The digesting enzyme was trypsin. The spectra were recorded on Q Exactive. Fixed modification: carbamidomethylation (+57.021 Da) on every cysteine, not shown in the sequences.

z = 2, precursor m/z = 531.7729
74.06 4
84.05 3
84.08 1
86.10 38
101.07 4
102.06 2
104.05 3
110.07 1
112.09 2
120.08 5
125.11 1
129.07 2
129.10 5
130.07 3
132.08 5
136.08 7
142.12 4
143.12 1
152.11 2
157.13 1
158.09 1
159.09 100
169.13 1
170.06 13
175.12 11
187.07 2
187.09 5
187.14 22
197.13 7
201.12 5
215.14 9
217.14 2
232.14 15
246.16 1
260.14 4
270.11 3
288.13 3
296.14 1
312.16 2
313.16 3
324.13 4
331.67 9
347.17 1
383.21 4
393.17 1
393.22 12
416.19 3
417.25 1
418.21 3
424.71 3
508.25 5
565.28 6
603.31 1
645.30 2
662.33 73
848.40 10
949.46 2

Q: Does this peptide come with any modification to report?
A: The answer is no.

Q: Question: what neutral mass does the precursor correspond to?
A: With 1.00728 as the proton mass, (m/z − 1.00728) × 2 = 1061.531 Da.

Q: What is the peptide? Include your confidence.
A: LTWPGDFAR
Match confidence: confident, 99%

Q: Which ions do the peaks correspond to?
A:
mz,ion
74.06,imm T
86.10,imm L/I
112.09,imm R-NH3
120.08,imm F
158.09,y1-NH3
159.09,imm W
175.12,y1
187.14,a2
197.13,b2-H2O
215.14,b2
246.16,y2
260.14,int(TW-CO)
270.11,int(PGD)
288.13,int(TW)
331.67,y6^2+
383.21,b3-H2O
393.22,y3
416.19,y7-NH3^2+
424.71,y7^2+
508.25,y4
565.28,y5
645.30,y6-NH3
662.33,y6
848.40,y7
949.46,y8

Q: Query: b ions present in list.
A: b2.